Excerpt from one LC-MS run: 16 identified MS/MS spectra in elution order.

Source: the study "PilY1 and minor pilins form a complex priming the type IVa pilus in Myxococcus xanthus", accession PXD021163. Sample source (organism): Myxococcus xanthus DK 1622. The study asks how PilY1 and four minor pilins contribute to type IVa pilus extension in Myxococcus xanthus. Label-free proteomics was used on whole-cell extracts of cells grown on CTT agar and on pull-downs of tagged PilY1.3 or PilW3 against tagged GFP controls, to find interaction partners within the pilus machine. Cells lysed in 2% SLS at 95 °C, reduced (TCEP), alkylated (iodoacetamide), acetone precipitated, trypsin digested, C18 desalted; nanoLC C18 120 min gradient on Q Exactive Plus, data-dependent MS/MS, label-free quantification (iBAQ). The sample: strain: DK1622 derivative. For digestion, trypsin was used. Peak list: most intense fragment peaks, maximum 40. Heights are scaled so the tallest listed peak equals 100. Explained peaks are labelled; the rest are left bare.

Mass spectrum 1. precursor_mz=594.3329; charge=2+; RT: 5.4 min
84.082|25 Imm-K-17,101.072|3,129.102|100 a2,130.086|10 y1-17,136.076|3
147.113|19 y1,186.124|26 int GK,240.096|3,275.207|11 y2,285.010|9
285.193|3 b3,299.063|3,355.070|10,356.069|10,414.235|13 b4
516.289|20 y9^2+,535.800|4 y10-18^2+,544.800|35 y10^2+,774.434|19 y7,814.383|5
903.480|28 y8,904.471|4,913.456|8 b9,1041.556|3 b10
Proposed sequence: VGKEGEEALKK
Assignment confidence: 99%
Cleavages seen: 6 of 10 | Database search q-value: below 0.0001 | Protein's organism: Myxococcus xanthus | Measured neutral mass: 1186.651 Da

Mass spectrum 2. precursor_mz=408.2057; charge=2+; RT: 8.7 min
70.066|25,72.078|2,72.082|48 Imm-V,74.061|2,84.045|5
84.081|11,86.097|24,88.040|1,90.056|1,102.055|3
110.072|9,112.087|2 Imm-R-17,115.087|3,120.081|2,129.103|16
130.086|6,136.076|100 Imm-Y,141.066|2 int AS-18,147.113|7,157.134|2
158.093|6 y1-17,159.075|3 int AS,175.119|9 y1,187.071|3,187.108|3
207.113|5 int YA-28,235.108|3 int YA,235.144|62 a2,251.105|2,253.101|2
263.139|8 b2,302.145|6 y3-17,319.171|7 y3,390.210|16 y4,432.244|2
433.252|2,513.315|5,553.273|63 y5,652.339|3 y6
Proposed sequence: YVYASGR
Assignment confidence: 99%
Cleavages seen: 5 of 6 | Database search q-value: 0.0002 | Protein's organism: Myxococcus xanthus | Measured neutral mass: 814.397 Da

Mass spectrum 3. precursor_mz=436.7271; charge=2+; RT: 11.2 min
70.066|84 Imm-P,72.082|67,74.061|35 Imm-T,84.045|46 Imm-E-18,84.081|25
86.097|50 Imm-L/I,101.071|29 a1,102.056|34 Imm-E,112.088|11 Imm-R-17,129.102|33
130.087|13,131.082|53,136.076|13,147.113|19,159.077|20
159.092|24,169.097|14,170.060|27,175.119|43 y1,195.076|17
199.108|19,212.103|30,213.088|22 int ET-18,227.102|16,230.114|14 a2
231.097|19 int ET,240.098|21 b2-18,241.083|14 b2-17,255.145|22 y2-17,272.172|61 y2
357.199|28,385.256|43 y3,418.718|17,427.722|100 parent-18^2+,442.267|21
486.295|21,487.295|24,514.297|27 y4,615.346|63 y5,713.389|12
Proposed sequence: QETELPR
Assignment confidence: 99%
Cleavages seen: 5 of 6 | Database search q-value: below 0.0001 | Protein's organism: Myxococcus xanthus | Measured neutral mass: 871.440 Da

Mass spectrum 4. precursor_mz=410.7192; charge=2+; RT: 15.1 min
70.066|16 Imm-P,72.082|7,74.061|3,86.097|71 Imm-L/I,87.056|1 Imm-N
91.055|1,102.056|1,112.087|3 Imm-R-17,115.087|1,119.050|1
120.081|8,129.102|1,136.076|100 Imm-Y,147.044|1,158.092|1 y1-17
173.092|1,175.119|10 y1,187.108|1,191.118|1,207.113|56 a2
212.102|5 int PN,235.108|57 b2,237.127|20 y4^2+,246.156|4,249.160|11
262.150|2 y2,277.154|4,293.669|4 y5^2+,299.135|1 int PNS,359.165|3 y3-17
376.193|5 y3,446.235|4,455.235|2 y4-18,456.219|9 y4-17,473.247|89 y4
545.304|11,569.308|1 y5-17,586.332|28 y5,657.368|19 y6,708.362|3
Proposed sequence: YALPNSR
Assignment confidence: 99%
Cleavages seen: 6 of 6 | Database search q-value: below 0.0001 | Protein's organism: Myxococcus xanthus | Measured neutral mass: 819.424 Da

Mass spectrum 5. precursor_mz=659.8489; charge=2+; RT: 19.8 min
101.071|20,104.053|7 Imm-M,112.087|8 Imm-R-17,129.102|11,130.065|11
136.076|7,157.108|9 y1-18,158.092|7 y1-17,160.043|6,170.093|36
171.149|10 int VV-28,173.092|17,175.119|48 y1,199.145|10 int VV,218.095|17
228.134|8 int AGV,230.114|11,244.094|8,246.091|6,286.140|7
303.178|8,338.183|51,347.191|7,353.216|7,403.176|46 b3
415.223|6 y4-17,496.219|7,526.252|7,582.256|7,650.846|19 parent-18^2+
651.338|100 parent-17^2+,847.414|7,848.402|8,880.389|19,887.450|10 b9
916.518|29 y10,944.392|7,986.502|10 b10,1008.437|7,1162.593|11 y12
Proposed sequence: RMDSVAAGVVTGR
Assignment confidence: 90%
Cleavages seen: 5 of 12 | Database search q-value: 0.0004 | Protein's organism: Myxococcus xanthus | Measured neutral mass: 1317.683 Da

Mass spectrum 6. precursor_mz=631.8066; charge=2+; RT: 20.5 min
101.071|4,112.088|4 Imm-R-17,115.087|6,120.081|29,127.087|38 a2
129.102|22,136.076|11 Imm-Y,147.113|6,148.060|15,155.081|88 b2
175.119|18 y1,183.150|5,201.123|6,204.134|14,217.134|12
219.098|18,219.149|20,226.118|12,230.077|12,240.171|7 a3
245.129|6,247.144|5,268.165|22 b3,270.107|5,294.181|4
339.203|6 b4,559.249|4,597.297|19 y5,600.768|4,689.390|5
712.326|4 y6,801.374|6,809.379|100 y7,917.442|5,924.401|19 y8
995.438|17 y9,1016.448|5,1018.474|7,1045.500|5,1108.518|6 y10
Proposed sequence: GPLADPDTSYAR
Assignment confidence: 99%
Cleavages seen: 7 of 11 | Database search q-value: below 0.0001 | Protein's organism: Myxococcus xanthus | Measured neutral mass: 1261.599 Da

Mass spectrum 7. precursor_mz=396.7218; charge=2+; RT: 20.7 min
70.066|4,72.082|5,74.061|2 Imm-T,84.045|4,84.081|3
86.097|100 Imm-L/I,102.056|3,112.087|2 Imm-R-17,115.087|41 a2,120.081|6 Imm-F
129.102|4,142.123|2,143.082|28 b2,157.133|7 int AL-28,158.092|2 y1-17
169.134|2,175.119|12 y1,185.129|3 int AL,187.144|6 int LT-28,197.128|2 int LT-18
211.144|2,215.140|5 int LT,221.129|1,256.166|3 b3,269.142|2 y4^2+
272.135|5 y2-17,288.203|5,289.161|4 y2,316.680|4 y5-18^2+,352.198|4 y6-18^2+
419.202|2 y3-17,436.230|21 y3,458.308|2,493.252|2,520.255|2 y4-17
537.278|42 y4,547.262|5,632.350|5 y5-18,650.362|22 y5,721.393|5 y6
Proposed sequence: AALTFNR
Assignment confidence: 99%
Cleavages seen: 6 of 6 | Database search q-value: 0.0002 | Protein's organism: Myxococcus xanthus | Measured neutral mass: 791.429 Da

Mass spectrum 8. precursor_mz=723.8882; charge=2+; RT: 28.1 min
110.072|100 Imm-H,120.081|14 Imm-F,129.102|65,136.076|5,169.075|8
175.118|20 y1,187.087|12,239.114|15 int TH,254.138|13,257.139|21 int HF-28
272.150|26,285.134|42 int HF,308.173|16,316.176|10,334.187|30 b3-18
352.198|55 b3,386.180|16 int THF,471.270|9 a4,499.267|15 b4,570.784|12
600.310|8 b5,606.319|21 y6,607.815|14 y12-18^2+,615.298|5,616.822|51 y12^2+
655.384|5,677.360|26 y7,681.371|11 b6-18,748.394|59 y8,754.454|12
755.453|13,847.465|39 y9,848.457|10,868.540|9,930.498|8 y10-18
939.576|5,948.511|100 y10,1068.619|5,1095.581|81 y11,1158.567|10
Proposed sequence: LTHFTVAASSLSGR
Assignment confidence: 99%
Cleavages seen: 8 of 13 | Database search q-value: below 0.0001 | Protein's organism: Myxococcus xanthus | Measured neutral mass: 1445.762 Da

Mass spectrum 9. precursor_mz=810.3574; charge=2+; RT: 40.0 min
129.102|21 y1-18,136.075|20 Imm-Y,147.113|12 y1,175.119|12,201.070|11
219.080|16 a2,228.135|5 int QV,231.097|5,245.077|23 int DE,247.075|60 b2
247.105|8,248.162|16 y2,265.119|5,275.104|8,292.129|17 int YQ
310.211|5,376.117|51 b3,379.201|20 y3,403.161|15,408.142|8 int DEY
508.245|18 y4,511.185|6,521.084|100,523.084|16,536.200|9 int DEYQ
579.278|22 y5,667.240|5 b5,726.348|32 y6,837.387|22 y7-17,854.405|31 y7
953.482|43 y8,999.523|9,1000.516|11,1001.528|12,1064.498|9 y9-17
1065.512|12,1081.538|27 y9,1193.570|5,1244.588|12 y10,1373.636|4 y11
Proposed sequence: MDEYQVQFAEMTK
Assignment confidence: 99%
Cleavages seen: 11 of 12 | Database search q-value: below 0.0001 | Protein's organism: Myxococcus xanthus | Measured neutral mass: 1618.700 Da

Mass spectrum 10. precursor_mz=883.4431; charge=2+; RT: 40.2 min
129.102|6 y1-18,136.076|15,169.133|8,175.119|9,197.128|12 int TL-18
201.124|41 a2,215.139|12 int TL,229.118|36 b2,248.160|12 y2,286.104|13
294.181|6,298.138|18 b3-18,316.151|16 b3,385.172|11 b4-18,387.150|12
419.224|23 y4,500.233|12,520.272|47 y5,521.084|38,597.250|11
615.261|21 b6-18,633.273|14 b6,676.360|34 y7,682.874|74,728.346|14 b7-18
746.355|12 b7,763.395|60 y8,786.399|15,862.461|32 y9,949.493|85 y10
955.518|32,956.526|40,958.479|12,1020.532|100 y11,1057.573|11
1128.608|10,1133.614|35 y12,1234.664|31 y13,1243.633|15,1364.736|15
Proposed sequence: DLSSETLASVSGVTGNTK
Assignment confidence: 99%
Cleavages seen: 12 of 17 | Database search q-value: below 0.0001 | Protein's organism: Myxococcus xanthus | Measured neutral mass: 1764.872 Da

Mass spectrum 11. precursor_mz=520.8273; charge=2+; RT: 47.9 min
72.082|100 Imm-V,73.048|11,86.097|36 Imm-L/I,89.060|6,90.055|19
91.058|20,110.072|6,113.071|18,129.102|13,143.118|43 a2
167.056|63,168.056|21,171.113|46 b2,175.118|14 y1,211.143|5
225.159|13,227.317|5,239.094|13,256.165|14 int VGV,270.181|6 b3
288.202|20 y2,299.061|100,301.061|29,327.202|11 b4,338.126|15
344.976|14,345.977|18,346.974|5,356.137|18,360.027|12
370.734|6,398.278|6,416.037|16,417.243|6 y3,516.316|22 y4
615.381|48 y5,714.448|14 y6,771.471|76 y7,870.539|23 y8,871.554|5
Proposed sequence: GLVGVVVELR
Assignment confidence: 99%
Cleavages seen: 8 of 9 | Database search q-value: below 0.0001 | Protein's organism: Myxococcus xanthus | Measured neutral mass: 1039.640 Da

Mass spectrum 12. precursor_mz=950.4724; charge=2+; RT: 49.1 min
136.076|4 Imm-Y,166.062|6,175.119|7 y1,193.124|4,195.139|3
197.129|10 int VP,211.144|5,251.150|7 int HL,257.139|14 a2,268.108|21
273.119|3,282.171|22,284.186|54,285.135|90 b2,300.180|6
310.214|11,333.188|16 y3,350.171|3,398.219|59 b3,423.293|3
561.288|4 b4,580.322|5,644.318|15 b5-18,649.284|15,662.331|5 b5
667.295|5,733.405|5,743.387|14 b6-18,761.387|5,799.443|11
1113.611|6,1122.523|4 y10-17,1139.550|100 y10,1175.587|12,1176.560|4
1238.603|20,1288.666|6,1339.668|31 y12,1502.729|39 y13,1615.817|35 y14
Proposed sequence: FHLYTVPGQVFYDASR
Assignment confidence: 90%
Cleavages seen: 7 of 15 | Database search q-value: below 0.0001 | Protein's organism: Myxococcus xanthus | Measured neutral mass: 1898.930 Da

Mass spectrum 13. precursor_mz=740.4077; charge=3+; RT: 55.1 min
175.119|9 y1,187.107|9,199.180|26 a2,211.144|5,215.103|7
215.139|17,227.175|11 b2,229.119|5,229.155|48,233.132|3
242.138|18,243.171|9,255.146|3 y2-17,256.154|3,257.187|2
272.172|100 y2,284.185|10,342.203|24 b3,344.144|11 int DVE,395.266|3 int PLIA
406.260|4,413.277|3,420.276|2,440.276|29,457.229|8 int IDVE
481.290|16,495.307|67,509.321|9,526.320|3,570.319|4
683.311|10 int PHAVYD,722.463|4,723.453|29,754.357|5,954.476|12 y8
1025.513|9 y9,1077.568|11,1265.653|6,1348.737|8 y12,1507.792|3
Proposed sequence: LIDVEISTPLIAPHAVYDPR
Assignment confidence: 90%
Cleavages seen: 7 of 19 | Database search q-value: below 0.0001 | Protein's organism: Myxococcus xanthus | Measured neutral mass: 2218.201 Da

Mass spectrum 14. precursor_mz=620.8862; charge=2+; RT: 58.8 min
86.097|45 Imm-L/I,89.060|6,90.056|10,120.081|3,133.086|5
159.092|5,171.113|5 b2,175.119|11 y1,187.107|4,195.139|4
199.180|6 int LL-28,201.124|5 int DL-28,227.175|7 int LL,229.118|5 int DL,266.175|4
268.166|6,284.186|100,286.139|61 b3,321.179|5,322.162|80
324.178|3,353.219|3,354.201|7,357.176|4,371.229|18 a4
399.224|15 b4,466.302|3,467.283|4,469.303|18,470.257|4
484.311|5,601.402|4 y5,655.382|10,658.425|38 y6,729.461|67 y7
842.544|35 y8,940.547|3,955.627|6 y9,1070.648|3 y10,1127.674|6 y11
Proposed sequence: LGDLLAGTLLVR
Assignment confidence: 99%
Cleavages seen: 8 of 11 | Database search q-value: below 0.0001 | Protein's organism: Myxococcus xanthus | Measured neutral mass: 1239.758 Da

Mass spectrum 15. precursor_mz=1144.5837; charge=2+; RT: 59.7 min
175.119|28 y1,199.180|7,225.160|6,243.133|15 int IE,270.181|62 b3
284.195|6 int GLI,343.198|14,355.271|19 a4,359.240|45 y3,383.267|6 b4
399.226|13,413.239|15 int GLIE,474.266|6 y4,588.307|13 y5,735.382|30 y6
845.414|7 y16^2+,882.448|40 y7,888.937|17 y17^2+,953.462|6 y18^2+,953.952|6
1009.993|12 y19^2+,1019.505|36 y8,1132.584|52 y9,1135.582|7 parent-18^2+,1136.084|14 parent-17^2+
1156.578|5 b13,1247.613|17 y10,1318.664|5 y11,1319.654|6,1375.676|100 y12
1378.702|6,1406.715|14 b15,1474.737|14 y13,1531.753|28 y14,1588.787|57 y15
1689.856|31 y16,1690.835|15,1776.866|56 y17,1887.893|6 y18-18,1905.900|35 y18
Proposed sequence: VGLIESTGGVGADLHFFNDALR
Assignment confidence: 99%
Cleavages seen: 18 of 21 | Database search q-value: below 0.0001 | Protein's organism: Myxococcus xanthus | Measured neutral mass: 2287.153 Da

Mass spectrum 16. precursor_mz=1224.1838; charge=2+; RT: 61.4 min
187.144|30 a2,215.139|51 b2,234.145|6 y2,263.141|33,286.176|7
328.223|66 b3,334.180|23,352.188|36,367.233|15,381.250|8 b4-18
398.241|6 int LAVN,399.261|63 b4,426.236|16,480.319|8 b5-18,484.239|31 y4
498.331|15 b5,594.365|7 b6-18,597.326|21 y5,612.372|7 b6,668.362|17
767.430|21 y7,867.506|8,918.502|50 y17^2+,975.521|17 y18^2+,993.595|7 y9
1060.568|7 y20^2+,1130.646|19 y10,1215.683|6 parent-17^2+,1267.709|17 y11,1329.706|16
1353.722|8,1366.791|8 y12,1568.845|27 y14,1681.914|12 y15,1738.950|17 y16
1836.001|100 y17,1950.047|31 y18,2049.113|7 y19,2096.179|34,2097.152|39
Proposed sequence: TILAVNPGISDVHHLLGIISYSK
Assignment confidence: 99%
Cleavages seen: 16 of 22 | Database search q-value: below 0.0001 | Protein's organism: Myxococcus xanthus | Measured neutral mass: 2446.353 Da